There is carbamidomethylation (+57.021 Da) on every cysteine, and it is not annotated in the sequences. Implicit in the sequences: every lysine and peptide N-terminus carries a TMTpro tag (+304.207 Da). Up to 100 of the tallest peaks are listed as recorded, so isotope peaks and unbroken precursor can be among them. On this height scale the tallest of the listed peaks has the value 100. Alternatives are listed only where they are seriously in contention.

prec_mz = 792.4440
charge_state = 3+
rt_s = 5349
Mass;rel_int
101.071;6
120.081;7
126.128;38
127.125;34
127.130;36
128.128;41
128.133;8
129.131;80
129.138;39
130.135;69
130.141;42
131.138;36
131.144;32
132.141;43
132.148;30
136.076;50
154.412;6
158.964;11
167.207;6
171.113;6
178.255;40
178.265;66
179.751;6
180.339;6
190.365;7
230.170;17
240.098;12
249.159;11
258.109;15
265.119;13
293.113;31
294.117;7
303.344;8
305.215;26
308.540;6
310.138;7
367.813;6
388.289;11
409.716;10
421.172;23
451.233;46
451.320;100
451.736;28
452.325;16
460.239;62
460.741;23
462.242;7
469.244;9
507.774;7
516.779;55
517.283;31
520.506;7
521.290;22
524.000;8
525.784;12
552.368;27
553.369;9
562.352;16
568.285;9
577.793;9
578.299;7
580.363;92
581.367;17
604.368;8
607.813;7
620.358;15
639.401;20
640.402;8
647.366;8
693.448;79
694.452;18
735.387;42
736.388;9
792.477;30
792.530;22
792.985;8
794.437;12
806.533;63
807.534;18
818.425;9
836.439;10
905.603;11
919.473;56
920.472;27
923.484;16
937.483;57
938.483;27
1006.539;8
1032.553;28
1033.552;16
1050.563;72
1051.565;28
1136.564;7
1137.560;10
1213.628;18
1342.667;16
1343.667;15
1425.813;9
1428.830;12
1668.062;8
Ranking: {"SEVDTTLYEQVLLEK": 0.99}
Chemical formula: C94[13C]14H177N19[15N]4O35
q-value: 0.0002
Protein: Anoctamin-10 (Ano10, Q8BH79)
Measured neutral mass: 2374.310 Da
Order not shown by the fragments: S1-E2
Fragment matches: imm(Q) at 101.07, reporter at 126.13, reporter at 127.13, reporter at 127.13, reporter at 128.13, reporter at 128.13, reporter at 129.13, reporter at 129.14, reporter at 130.14, reporter at 130.14, reporter at 131.14, reporter at 131.14, reporter at 132.14, reporter at 132.15, imm(Y) at 136.08, EQ-H2O internal at 240.10, EQ internal at 258.11, YE-CO internal at 265.12, YE internal at 293.11, YE internal isotope at 294.12, whole tag at 305.22, YEQ internal at 421.17, y1 at 451.32, y1 isotope at 452.33, b2 at 521.29, y2-H2O at 562.35, y2 at 580.36, y2 isotope at 581.37, b3 at 620.36, y3 at 693.45, y3 isotope at 694.45, b4 at 735.39, b4 isotope at 736.39, y4 at 806.53, y4 isotope at 807.53, b5-H2O at 818.43, b5 at 836.44, y5 at 905.60, b6-H2O at 919.47, b6-H2O isotope at 920.47, b6 at 937.48, b6 isotope at 938.48, b7-H2O at 1032.55, b7-H2O isotope at 1033.55, b7 at 1050.56, b7 isotope at 1051.57, b8 at 1213.63, b9 at 1342.67, b9 isotope at 1343.67

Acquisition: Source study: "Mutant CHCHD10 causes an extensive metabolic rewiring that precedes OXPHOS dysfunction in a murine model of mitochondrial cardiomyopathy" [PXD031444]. The sample derives from Mus musculus. Recorded for this sample: material: heart. The proteins underwent trypsin digestion. Instrument: Orbitrap Fusion Lumos (fragmentation by HCD).